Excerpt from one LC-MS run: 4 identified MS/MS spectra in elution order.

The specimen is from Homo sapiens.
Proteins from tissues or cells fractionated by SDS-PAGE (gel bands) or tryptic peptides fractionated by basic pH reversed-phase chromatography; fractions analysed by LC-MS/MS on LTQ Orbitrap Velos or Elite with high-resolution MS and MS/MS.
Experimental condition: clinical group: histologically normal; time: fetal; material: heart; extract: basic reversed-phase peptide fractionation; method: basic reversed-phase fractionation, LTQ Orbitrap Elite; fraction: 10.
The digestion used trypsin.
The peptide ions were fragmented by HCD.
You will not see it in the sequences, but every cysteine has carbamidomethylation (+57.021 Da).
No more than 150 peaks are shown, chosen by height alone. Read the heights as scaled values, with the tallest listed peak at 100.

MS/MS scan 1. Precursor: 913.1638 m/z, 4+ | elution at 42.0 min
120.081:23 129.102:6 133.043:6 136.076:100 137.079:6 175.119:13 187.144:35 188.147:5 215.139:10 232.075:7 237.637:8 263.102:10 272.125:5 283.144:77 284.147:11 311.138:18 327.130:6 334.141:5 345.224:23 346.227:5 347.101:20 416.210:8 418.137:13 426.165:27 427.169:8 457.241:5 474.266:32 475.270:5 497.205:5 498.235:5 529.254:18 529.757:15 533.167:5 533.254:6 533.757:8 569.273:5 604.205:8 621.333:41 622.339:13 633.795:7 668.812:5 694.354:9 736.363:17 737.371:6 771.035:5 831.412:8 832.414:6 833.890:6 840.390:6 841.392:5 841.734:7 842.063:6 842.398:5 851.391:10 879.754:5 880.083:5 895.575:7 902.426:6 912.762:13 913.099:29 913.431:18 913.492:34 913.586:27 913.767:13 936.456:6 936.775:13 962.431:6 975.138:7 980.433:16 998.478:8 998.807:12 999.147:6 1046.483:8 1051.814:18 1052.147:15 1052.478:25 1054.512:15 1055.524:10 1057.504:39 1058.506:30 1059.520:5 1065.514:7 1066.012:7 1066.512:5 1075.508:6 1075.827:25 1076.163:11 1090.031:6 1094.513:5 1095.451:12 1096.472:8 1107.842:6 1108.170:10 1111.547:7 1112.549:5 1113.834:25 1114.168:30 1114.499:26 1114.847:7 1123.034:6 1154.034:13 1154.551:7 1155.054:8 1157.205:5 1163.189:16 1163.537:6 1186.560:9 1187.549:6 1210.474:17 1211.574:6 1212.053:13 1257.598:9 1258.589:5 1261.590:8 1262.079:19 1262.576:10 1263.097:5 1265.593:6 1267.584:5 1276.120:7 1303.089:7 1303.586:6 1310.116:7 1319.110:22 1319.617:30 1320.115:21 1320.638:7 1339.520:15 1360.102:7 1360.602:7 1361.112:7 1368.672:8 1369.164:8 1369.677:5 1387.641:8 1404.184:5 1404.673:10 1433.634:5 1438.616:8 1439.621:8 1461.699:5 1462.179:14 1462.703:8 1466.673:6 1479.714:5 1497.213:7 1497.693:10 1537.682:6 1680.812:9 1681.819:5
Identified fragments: imm. Y 136.076, a(2) 283.144, y(5) 621.333, y(4) 474.266, y(29)^3+ M+1 1114.168, y(22)^2+ M+1 1319.617, b(3) 426.165, y(29)^3+ M+2 1114.499, y(29)^3+ 1113.834, y(27)^3+ M+2 1052.478, imm. F 120.081, y(22)^2+ 1319.110, y(22)^2+ M+2 1320.115, internal-DAC 347.101, y(27)^3+ 1051.814, b(2) 311.138, y(6) 736.363, y(10) 1210.474, y(8) 980.433, y(27)^3+ M+1 1052.147, y(11) 1339.520, internal-DACA 418.137, y(1) 175.119, y(5) M+1 622.339, b(21)-17^2+ 1212.053, y(19)^2+ 1154.034, y(26)^3+ M+1 998.807, y(9) 1095.451, a(2) M+1 284.147, internal-FD 263.102, y(7) 851.391, y(23)^2+ M+1 1369.164, y(23)^2+ 1368.672, b(3) M+1 427.169, y(26)^3+ 998.478, y(4)^2+ 237.637, y(12) M+1 1439.621, y(12) 1438.616, internal-AC 232.075, y(22)-18^2+ 1310.116, y(26)^2+ 1497.213, y(26)^3+ M+2 999.147, y(24)^3+ 936.456, imm. C(cam) 133.043, imm. Y M+1 137.079, y(28)^3+ 1075.508, y(13) 1537.682, y(20)^2+ 1211.574, y(8)-18 962.431, y(6) M+1 737.371, y(4) M+1 475.270, b(20)^3+ 771.035, y(23)^2+ M+2 1369.677, y(24)^2+ 1404.184, y(25)^2+ 1461.699, b(4) 497.205, y(22)^3+ 879.754, internal-FDA 334.141, y(4)-17 457.241, y(22)^3+ M+1 880.083
Interpretation: YFDACADAVSKDELQRDKVVEDDEDDFPTTR (confident, 99%)

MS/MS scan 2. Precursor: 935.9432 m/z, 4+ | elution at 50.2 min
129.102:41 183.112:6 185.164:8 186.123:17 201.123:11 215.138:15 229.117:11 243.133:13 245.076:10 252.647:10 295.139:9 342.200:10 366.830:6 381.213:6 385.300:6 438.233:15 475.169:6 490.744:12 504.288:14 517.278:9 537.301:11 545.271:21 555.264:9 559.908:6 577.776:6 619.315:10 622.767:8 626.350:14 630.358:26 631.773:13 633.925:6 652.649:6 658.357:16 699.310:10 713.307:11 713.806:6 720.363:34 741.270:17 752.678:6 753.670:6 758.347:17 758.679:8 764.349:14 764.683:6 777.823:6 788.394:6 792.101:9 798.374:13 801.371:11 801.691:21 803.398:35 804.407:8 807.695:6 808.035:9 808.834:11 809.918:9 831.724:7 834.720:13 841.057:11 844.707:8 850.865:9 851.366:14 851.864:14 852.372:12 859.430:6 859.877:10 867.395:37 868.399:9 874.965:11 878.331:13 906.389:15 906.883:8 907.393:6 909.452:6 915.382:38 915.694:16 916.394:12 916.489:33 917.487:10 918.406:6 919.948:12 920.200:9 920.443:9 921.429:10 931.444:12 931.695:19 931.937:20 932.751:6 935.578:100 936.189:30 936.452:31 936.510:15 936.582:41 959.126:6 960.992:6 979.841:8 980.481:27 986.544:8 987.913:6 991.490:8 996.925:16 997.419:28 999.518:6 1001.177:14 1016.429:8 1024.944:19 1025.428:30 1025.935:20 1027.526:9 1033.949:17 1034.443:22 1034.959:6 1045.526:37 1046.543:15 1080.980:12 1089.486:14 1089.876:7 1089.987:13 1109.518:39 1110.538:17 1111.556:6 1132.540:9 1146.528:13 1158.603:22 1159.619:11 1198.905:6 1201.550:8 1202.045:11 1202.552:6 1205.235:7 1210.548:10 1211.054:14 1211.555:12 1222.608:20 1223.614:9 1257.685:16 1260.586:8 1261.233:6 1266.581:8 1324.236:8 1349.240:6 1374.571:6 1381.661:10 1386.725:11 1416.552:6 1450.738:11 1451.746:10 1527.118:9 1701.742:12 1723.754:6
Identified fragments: y(1)-18 129.102, y(10) 1109.518, b(14)^2+ 915.382, y(10)-64 1045.526, y(8) 867.395, y(8)-64 803.398, y(7) 720.363, y(9)-64 916.489, b(16)^2+ 1025.428, b(15)^2+ M+1 997.419, y(9) 980.481, y(20)^2+ 1158.603, y(11) 1222.608, b(16)^2+ M+1 1025.935, prec-17^4+ 931.695, b(6) 741.270, y(2)-18 186.123, y(12)-64 1257.685, b(15)^2+ 996.925, b(14)-18^2+ 906.389, b(19)^2+ M+1 1211.054, b(13)^2+ 851.366, y(5) 504.288, b(18)^3+ 764.349, b(13)^2+ M+1 851.864, b(17)^2+ 1089.486, b(10)^2+ 631.773, b(17)^2+ M+1 1089.987, b(7) 878.331, b(13)^2+ M+2 852.372, prec-18^4+ 931.444, b(17)-17^2+ 1080.980, b(19)^2+ M+2 1211.555, b(13) 1701.742, prec-64^4+ 919.948, y(9)^2+ 490.744, y(13) 1450.738, y(16)^2+ 874.965, y(13)-64 1386.725, b(19)-18^2+ M+1 1202.045, b(11)^2+ 713.307, internal-IEV 342.200, y(9)-64 M+1 917.487, y(5)^2+ 252.647, b(2) 245.076, b(19)^2+ 1210.548, y(13) M+1 1451.746, y(6) 619.315, y(28)^3+ 1132.540, y(11) M+1 1223.614, y(8) M+1 868.399, y(10)^2+ 555.264, prec-64^4+ M+1 920.200, prec-64^4+ M+2 920.443, b(19)-18^2+ 1201.550, y(8)-64 M+1 804.407, b(16)-18^2+ 1016.429, b(10)-18^2+ 622.767, b(14)-18^2+ M+1 906.883, b(30)^3+ 1198.905, b(4) 475.169, b(19)-18^2+ M+2 1202.552, b(18)^3+ M+1 764.683, b(15)-18^2+ 987.913, b(11)^2+ M+1 713.806, b(12)-18^2+ 777.823
Interpretation: EDTEEHHLRDYFEQYGKIEVIEIM[+15.9949]TDRGSGK (confident, 99%)

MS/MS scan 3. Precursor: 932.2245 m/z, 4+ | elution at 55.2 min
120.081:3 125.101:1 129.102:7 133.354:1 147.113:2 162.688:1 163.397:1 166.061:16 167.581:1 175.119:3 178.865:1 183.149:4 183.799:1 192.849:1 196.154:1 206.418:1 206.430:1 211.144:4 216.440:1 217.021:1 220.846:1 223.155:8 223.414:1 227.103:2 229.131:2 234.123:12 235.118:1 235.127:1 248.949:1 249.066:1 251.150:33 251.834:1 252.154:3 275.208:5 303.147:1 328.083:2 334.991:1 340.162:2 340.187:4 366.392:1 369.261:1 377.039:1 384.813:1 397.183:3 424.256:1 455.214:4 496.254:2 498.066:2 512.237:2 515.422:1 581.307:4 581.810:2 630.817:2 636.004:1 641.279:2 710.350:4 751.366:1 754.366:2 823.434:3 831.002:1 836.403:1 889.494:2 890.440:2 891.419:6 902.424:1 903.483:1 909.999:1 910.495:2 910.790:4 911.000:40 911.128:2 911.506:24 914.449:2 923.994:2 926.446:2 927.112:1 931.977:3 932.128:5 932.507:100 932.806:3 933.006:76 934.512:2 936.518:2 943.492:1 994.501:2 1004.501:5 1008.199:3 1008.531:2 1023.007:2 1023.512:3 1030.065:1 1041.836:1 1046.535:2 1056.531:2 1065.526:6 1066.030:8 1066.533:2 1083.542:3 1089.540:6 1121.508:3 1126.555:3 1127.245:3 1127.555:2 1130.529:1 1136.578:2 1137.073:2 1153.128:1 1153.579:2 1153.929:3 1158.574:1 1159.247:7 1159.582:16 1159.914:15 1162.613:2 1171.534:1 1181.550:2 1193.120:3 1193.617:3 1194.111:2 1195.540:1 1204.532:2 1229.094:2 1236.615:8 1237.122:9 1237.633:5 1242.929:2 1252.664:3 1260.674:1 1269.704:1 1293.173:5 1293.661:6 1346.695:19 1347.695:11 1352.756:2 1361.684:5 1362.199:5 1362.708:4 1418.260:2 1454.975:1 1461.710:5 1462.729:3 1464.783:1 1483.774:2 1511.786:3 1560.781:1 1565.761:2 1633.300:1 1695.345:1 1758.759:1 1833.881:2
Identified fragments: b(2) 251.150, y(12) 1346.695, y(32)^3+ M+1 1159.582, y(32)^3+ M+2 1159.914, y(12) M+1 1347.695, y(23)^2+ M+1 1237.122, y(23)^2+ 1236.615, a(2) 223.155, y(32)^3+ 1159.247, b(8) 891.419, b(9) 1004.501, y(25)^2+ 1361.684, y(13) 1461.710, y(23)^2+ M+2 1237.633, y(24)^2+ 1293.173, internal-PLE 340.187, y(5) 581.307, internal-PLEN[+0.9840] 455.214, y(6) 710.350, y(1) 175.119, y(22)^2+ 1193.120, y(22)^2+ M+1 1193.617, y(7) 823.434, imm. F 120.081, b(2) M+1 252.154, y(19)^2+ M+1 1023.512, y(21)^2+ M+1 1137.073, y(10) 1162.613, internal-PLEN[+0.9840]GE 641.279, y(8) 936.518, y(2)-17 229.131, y(22)^2+ M+2 1194.111, y(26)^2+ 1418.260, y(18)^2+ 994.501, y(21)^2+ 1136.578, y(19)^2+ 1023.007, internal-PLEN[+0.9840]G 512.237, y(30)^2+ 1633.300
Interpretation: IHPLEN[+0.9840]GEIHISLINGRPSADDPSPELLEFTSAR (confident, 99%)

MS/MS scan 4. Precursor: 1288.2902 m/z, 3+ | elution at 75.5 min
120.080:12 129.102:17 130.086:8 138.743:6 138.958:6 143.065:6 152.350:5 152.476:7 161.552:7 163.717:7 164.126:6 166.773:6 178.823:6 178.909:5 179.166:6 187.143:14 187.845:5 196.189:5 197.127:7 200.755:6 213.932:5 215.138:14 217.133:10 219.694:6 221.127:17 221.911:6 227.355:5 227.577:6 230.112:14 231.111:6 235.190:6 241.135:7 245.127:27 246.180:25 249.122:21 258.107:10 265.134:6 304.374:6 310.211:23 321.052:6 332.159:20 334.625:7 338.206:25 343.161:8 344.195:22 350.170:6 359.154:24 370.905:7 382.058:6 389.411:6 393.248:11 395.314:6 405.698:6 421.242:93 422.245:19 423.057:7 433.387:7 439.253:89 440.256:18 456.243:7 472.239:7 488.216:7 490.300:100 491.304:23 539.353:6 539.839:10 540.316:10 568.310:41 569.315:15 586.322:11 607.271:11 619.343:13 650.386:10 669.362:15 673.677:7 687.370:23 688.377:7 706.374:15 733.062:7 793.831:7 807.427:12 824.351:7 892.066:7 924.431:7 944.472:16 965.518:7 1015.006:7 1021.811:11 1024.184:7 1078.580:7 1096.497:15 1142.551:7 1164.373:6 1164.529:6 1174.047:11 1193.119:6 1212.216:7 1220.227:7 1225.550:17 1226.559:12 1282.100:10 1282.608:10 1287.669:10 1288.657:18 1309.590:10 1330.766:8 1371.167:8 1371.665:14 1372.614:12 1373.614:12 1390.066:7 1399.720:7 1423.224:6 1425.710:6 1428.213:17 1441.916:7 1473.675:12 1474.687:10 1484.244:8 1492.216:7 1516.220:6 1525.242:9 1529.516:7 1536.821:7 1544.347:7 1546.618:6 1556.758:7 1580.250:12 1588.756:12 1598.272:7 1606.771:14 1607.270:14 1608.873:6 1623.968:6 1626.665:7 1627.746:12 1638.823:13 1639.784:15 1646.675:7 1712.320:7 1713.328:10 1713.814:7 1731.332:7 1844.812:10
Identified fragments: y(4) 490.300, b(4)-17 439.253, b(3)-17 338.206, y(2) 246.180, internal-TQE 359.154, b(6)-17 687.370, y(4) M+1 491.304, internal-PFV 344.195, internal-TFT-18 332.159, b(4)-17 M+1 440.256, y(10) 1225.550, y(1)-18 129.102, b(8)-17 944.472, y(9) 1096.497, y(6) 706.374, y(5) 619.343, y(7) 807.427, imm. F 120.080, y(11) 1372.614, y(12) 1473.675, y(11) M+1 1373.614, y(27)^2+ 1580.250, y(10) M+1 1226.559, y(3) 393.248, b(5)-17 586.322, y(12) M+1 1474.687, internal-QDV 343.161, y(1)-17 130.086, b(6)-17 M+1 688.377, y(3)^2+ 197.127, internal-LQDV 456.243, internal-TQEL 472.239, b(12)-17 1399.720, y(26)^2+ 1516.220, internal-TFT 350.170
Interpretation: QLITFTQELQDVVAKEKDTMATFECETSEPFVK (probable, 90%)